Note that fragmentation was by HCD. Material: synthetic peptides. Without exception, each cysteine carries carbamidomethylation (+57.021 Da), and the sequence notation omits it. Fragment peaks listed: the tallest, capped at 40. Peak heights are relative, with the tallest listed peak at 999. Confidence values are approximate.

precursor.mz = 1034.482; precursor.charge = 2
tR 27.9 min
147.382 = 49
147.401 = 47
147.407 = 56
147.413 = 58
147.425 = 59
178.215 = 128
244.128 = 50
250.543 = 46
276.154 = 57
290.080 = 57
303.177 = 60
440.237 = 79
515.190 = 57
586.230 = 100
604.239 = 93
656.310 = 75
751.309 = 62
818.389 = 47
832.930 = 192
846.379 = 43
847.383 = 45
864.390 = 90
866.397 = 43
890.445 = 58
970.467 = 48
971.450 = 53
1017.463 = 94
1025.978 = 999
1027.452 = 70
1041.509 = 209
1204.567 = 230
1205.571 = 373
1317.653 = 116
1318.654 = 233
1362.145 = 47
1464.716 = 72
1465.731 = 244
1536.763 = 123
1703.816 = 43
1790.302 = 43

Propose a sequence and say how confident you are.
ECDKAFIYGSQLSEHQR
Certainty: 99%

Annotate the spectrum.
244.128: int. DK, 290.080: b2, 303.177: y2, 440.237: y3, 515.190: b4-H2O, 586.230: b5-H2O, 604.239: b5, 656.310: y5, 751.309: b6, 846.379: b7-H2O, 847.383: b7-H2O isotope, 864.390: b7, 1027.452: b8, 1041.509: y9, 1204.567: y10, 1317.653: y11, 1464.716: y12

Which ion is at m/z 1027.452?
It is b8 at m/z 1027.452: the first 8 residues (ECDKAFIY), charge 1+.